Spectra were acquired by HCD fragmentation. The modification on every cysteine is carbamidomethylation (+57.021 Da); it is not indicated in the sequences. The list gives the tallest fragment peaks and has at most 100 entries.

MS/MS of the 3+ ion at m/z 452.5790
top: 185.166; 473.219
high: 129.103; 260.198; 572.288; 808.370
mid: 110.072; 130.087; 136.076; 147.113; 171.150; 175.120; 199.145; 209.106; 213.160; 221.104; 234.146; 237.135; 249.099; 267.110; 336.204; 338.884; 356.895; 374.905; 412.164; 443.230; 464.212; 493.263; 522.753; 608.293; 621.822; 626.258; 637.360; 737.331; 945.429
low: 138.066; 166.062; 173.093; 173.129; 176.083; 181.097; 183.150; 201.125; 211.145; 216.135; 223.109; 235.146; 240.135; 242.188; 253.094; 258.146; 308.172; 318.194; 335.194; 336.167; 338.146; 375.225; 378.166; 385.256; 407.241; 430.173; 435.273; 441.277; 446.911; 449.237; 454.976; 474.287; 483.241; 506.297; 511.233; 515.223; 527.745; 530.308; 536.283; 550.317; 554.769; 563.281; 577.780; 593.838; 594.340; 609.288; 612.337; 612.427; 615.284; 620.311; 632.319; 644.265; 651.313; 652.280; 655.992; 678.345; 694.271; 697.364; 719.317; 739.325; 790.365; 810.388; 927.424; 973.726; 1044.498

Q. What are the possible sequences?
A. LVVVHAEDGTTSK
Chance of being right: 99%

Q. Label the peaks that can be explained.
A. 110.072 imm. H, 129.103 y1-H2O, 130.087 y1-NH3, 147.113 y1, 171.150 int. VV-CO, 185.166 a2, 199.145 int. VV, 213.160 b2, 216.135 y2-H2O, 234.146 y2, 237.135 int. VH, 308.172 int. VHA, 335.194 y3, 336.204 int. VVH, 338.146 int. HAE, 407.241 int. VVHA, 435.273 int. VVVH, 464.212 y9-H2O^2, 473.219 y9^2, 493.263 y5, 522.753 y10^2, 563.281 y11-H2O^2, 572.288 y11^2, 608.293 y6, 621.822 y12^2, 719.317 y7-H2O, 737.331 y7, 790.365 y8-H2O, 808.370 y8, 927.424 y9-H2O, 945.429 y9, 1044.498 y10

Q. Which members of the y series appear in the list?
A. y1, y2, y3, y5, y6, y7, y8, y9, y10, y11 and y12.